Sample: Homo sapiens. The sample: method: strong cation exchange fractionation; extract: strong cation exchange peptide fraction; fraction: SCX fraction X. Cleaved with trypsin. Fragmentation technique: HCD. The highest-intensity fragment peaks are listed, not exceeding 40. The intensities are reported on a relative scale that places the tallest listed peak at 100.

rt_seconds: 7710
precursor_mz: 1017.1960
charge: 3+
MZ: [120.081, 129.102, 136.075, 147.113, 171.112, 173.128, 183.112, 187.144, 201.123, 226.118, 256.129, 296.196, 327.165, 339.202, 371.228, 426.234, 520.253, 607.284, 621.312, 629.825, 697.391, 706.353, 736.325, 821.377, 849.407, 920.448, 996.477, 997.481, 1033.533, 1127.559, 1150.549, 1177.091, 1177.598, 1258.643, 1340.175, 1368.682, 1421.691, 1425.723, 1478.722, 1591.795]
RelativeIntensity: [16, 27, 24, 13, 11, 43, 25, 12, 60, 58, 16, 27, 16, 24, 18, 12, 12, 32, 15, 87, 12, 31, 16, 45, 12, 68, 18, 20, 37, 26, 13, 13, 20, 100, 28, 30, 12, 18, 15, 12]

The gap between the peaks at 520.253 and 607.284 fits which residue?
Observed 87.031, residue mass 87.032, matched to serine (S).

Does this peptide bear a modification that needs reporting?
No, nothing to report.

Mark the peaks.
147.113 (y1+), 520.253 (y4+), 607.284 (y5+), 706.353 (y6+), 821.377 (y7+), 920.448 (y8+), 1033.533 (y9+), 1258.643 (y11+), 629.825 (y11++), 1478.722 (y13+), 997.481 (y18++), 1127.559 (y20++), 1177.091 (y21++), 1340.175 (y24++), 1368.682 (y25++), 201.123 (b2+), 371.228 (b4+), 697.391 (b7+), 129.102 (y1-H2O+), 621.312 (y11-NH3++), 183.112 (b2-H2O+), 296.196 (b3-H2O+), 173.128 (a2+), 171.112 (LG internal), 226.118 (PQ internal), 256.129 (GPT internal), 327.165 (PTQ internal), 339.202 (PQI internal), 426.234 (PTQV internal), 120.081 (F immonium), 136.075 (Y immonium), 1177.598 (y21++ iso1)

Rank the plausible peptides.
VTLGPTQVFLANKDSGYPQIVDVSNMQK, probability 0.99

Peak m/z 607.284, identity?
That peak, m/z 607.284, is y5+: the last 5 residues (SNMQK), charge 1+.

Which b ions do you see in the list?
b2, b4 and b7.

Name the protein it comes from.
MAX gene-associated protein (MGA, Q8IWI9), residues 2711 to 2738.